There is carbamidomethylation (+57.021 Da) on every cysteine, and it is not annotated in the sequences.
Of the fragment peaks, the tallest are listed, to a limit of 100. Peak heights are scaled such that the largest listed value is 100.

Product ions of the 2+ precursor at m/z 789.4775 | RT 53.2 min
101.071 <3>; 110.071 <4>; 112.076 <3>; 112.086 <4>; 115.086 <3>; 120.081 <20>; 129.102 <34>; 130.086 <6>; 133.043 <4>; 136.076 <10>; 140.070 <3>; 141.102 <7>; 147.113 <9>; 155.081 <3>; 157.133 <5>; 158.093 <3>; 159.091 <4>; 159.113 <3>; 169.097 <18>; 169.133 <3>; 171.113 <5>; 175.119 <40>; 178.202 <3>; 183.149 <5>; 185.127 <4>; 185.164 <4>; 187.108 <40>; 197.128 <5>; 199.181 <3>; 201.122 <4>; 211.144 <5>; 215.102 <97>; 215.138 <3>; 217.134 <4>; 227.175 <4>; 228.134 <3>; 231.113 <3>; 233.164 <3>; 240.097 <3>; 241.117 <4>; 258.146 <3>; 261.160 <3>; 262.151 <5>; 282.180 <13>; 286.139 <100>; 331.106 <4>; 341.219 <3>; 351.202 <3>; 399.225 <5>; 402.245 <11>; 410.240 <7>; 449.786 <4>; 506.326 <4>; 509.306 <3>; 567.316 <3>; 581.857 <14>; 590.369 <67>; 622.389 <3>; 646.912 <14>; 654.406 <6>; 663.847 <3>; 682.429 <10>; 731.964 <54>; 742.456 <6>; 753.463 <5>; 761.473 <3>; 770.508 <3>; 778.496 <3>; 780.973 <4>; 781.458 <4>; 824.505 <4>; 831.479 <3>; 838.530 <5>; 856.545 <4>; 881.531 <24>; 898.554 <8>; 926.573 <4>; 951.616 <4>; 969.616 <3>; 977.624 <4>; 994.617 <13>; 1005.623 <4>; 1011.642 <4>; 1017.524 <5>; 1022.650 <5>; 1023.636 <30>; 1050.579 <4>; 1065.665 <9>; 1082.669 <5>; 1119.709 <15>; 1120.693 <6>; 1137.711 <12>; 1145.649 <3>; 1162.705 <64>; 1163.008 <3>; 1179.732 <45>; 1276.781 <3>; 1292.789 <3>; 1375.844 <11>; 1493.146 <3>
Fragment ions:
| m/z | ion |
|---|---|
| 175.119 | y1 +R |
| 402.245 | y4 +GAV |
| 898.554 | y9 |
| 449.786 | y9 2+ |
| 1011.642 | y10 +L |
| 506.326 | y10 2+ |
| 1082.669 | y11 +A |
| 1179.732 | y12 +P |
| 590.369 | y12 2+ |
| 646.912 | y13 2+ +L |
| 682.429 | y14 2+ +A |
| 731.964 | y15 2+ +V |
| 215.102 | b2 +DV |
| 286.139 | b3 +A |
| 399.225 | b4 +L |
| 567.316 | b6 +PA |
| 158.093 | y1-NH3 |
| 654.406 | y6-NH3 |
| 824.505 | y8-NH3 |
| 881.531 | y9-NH3 |
| 994.617 | y10-NH3 |
| 1162.705 | y12-NH3 |
| 581.857 | y12-NH3 2+ |
| 187.108 | a2 |
| 258.146 | a3 |
| 141.102 | int PA-CO |
| 157.133 | int AL-CO |
| 169.097 | int PA |
| 171.113 | int VA |
| 183.149 | int LP-CO |
| 185.127 | int AL |
| 211.144 | int LP |
| 228.134 | int GAV |
| 282.180 | int ALP |
| 341.219 | int LGAV |
| 410.240 | int PALGA |
| 509.306 | int PALGAV |
| 112.086 | Imm-R-NH3 |
Matches: {"DVALPALGAVLRGAVR": "99%"}
Error: -0.5 ppm
Backbone bonds with an ion: 9 of 15

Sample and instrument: MS/MS fragmentation: HCD. Origin: chemical peptide synthesis.